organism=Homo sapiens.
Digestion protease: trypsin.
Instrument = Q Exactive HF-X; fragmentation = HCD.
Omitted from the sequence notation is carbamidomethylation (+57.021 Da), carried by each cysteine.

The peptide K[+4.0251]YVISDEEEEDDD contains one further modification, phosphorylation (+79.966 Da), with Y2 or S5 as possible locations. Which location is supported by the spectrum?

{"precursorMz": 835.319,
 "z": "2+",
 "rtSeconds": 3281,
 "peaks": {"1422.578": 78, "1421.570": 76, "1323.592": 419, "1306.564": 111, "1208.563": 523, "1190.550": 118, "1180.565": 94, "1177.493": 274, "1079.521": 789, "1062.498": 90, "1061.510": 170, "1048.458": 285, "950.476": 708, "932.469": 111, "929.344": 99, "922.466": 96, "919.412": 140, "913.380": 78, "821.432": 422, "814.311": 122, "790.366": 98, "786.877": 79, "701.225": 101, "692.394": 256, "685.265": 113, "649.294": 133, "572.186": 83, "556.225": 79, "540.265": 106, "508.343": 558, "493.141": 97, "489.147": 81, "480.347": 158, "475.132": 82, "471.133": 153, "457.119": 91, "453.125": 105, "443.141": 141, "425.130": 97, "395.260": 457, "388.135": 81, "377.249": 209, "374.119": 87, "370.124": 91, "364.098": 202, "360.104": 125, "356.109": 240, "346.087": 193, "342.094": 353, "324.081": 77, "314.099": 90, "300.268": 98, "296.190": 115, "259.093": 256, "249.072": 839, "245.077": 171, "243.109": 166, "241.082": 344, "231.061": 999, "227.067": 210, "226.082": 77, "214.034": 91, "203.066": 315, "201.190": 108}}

Result: site S5, K[+4.0251]YVIS[+79.9663]DEEEEDDD. The modification must be on S5, not on Y2, to fit b2 at 296.190, b3 at 395.260 and b4 at 508.343.

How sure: 99%
Ion assignments: y2 (249.07) | y3 (364.10) | y4 (493.14) | b2 (296.19) | b3 (395.26) | b4 (508.34) | b6 (790.37) | b7 (919.41) | b8 (1048.46) | b9 (1177.49) | b11 (1421.57) | y2-18 (231.06) | y3-18 (346.09) | y4-18 (475.13) | b3-18 (377.25) | b6-98 (692.39) | b7-98 (821.43) | b8-98 (950.48) | b9-98 (1079.52) | b9-98^2 (540.27) | b10-98 (1208.56) | b11-98 (1323.59) | a4 (480.35) | int(DE-18) (227.07) | int(EE-18) (241.08) | int(DE) (245.08) | int(EE) (259.09) | int(EDD-18) (342.09) | int(DEE-18) (356.11) | int(EDD) (360.10) | int(EEE-18) (370.12) | int(DEE) (374.12) | int(EEE) (388.14) | int(EEDD) (489.15) | b11 M+1 (1422.58)